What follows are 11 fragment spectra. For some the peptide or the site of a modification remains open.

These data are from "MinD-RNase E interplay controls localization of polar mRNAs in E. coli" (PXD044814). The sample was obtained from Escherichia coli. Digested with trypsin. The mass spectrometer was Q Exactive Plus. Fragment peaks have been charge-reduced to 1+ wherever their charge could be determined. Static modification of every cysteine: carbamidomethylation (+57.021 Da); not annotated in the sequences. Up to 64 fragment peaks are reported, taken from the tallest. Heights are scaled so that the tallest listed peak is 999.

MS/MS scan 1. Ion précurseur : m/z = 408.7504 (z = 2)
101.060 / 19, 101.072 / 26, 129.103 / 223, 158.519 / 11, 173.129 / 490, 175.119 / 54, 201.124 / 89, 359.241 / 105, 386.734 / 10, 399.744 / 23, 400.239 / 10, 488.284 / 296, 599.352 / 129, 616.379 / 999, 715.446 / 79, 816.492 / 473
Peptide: TVKEAIR [high]
Modified residues: none; Precursor mass error: -0.3 ppm
What each peak is:
175.119: y1
359.241: y3
488.284: y4
616.379: y5
715.446: y6
201.124: b2
599.352: y5-NH3
173.129: a2
399.744: prec-H2O++
400.239: prec-NH3++
816.492: prec

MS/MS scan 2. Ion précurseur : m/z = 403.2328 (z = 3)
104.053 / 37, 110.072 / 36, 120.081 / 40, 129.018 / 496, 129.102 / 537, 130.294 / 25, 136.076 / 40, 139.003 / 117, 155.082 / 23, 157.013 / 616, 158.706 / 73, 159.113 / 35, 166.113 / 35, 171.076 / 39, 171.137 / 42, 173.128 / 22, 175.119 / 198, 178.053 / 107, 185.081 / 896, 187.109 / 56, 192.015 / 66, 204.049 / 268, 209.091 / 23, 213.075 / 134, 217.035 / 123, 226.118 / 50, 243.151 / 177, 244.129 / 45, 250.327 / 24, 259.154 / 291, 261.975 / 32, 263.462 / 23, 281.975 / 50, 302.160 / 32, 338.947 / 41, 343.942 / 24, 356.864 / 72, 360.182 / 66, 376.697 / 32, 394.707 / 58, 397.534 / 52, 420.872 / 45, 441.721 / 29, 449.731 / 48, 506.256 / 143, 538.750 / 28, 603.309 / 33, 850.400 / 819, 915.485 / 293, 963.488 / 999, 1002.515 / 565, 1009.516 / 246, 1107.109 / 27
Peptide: unidentified

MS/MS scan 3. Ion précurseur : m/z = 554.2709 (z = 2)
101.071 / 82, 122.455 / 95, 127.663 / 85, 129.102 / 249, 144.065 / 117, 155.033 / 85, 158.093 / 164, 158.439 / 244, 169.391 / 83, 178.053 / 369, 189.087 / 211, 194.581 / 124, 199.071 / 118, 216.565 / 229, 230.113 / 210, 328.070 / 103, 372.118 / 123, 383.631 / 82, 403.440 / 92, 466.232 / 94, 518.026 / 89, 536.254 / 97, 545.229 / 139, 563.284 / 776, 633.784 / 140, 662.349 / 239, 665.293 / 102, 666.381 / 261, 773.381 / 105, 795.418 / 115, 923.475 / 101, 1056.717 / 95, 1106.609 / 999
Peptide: DTTQVPSTMK [high]
Modified residues: none; Precursor mass error: -0.5 ppm
What each peak is:
466.232: y4
563.284: y5
662.349: y6
129.102: y1-H2O
773.381: y7-NH3
199.071: b2-H2O
189.087: a2
101.071: immonium Q

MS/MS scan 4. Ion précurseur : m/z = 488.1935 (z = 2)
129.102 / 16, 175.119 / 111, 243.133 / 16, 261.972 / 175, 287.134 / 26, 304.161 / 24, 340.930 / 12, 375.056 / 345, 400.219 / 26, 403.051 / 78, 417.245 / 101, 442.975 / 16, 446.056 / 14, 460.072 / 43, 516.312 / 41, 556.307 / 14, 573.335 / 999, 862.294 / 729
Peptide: unknown

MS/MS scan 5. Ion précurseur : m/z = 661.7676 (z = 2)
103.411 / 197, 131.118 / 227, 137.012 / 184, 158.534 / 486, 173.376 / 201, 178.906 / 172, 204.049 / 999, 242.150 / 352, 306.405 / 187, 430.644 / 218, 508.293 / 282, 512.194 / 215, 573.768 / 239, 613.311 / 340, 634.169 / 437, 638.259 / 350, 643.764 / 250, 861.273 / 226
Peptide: not identified

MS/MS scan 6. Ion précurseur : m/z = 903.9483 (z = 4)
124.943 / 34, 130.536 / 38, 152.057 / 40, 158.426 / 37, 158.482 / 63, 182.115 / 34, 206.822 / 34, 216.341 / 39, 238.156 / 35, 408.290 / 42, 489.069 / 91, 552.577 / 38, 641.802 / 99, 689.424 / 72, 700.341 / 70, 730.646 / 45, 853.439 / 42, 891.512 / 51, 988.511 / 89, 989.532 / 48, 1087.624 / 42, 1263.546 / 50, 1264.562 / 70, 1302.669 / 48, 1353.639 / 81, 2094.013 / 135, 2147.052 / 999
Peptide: unidentified

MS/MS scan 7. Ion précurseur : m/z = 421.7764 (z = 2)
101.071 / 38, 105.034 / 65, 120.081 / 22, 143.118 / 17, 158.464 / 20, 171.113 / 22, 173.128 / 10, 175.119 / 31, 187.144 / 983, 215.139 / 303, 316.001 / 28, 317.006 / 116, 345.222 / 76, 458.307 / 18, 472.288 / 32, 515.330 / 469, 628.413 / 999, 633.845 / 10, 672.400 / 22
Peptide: LTAVGLIR [very low]
What each peak is:
175.119: y1
458.307: y4
628.413: y6
215.139: b2
187.144: a2
143.118: int(AV-CO)
171.113: int(AV)

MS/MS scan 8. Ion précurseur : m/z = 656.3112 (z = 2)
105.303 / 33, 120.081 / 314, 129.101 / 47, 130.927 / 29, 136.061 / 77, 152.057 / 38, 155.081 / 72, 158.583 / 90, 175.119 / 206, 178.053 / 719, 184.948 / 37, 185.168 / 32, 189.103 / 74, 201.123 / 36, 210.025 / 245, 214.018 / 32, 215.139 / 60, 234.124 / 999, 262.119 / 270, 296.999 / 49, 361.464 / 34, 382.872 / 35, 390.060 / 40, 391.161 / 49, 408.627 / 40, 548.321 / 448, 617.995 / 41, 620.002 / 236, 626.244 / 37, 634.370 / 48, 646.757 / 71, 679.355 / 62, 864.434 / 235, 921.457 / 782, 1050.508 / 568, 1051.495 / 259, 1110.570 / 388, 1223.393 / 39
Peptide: none found

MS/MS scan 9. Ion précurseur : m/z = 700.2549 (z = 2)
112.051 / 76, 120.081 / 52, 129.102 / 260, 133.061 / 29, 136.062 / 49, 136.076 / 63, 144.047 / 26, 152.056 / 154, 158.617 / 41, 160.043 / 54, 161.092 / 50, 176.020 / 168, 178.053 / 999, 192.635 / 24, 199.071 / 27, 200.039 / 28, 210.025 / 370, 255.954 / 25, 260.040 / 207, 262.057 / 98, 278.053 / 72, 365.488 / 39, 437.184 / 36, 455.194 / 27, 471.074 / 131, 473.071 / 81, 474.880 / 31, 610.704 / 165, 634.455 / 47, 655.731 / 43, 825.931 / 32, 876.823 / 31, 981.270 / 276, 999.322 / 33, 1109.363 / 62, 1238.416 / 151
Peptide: not identified

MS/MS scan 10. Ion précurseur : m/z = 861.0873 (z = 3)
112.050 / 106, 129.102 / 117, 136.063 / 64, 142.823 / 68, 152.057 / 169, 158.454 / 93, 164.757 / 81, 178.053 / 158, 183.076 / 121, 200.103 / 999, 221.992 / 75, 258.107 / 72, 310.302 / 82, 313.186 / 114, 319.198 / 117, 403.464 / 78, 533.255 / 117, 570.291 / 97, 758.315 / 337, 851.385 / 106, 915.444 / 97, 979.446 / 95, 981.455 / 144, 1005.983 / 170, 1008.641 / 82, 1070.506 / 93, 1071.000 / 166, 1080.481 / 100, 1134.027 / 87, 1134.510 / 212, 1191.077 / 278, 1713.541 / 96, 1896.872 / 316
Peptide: no peptide assigned

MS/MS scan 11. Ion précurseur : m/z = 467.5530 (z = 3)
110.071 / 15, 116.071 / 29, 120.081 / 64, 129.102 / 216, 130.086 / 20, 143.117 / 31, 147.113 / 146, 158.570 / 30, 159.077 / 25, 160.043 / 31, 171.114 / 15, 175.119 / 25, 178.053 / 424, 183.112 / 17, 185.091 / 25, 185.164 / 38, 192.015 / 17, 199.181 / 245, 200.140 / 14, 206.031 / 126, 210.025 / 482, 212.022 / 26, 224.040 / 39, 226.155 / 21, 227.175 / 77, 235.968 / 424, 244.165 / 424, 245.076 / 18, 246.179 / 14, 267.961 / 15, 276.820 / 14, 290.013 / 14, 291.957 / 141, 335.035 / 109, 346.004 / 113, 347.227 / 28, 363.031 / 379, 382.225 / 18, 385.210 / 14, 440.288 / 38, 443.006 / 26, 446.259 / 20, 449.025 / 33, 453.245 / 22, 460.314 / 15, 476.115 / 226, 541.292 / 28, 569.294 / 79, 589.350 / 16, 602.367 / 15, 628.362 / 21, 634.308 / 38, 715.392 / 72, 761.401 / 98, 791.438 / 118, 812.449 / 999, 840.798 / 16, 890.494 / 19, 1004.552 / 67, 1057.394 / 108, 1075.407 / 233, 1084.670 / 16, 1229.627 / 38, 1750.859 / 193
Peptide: none found